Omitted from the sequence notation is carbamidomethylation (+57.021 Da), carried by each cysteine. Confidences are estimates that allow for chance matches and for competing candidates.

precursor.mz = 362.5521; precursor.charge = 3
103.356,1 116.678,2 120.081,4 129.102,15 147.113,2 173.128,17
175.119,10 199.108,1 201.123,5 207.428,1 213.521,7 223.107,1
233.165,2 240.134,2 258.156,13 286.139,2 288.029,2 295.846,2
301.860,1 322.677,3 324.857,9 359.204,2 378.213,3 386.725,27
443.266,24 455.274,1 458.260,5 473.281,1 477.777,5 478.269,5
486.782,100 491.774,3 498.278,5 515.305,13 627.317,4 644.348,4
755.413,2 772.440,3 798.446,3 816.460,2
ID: ISIKEPSRR
Estimated probability: 99%
Mods: none
Formula: C46H84N16O14
Calculated monoisotopic mass: 1084.6353 Da
Error: -0.8 ppm
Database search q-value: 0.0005
Species: Stylophora pistillata
Precursor neutral mass: 1084.634 Da
Residues whose order the peaks leave open: P6-R8
Ion assignments:
a2: 173.128
y1: 175.119
b2: 201.123
y4(2+): 258.156
y7(3+): 295.846
y5(2+): 322.677
y8(3+): 324.857
y6(2+): 386.725
y7(2+): 443.266
internal-SIKE: 458.260
y8-18(2+): 477.777
y8-17(2+): 478.269
y8(2+): 486.782
y4-17: 498.278
y4: 515.305
y5-17: 627.317
y5: 644.348
y6-17: 755.413
y6: 772.440

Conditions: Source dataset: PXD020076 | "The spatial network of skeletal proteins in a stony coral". This one is from Stylophora pistillata. Conditions of this sample: material: skeleton (cleaned skeletal powder); treatment: BS3 cross-linking; extract: EDTA-soluble skeletal organic matrix. The digesting enzyme was trypsin. Note that the instrument was Q Exactive HF.